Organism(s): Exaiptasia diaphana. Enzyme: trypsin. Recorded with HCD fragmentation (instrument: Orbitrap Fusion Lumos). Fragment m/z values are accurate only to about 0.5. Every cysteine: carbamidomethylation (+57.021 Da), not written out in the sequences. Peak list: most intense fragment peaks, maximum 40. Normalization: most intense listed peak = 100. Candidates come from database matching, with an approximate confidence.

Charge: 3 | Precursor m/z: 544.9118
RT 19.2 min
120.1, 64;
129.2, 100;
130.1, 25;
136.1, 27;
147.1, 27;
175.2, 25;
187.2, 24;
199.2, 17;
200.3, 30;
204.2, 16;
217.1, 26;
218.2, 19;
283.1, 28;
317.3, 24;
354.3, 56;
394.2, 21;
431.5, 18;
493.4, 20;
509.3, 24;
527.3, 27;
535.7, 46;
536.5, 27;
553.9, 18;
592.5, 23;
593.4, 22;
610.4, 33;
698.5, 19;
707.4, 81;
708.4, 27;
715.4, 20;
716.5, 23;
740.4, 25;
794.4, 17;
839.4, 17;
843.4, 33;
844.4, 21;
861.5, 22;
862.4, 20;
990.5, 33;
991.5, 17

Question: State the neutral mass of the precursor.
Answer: 1631.714 Da, obtained as 3 × (m/z − 1.00728).

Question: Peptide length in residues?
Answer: Residue count: 14.

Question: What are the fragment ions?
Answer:
147.1,y1
394.2,y3
509.3,y4
610.4,y5
707.4,y6
354.3,y6^2
794.4,y7
740.4,b6
839.4,b7
129.2,y1-18
217.1,y2-17
553.9,b10-18^2
283.1,a2
120.1,F immonium
136.1,Y immonium
708.4,y6 isotope

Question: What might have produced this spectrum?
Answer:
- FYDKGEVSPTDCSK	near certain, 99%

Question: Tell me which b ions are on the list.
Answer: b6 and b7.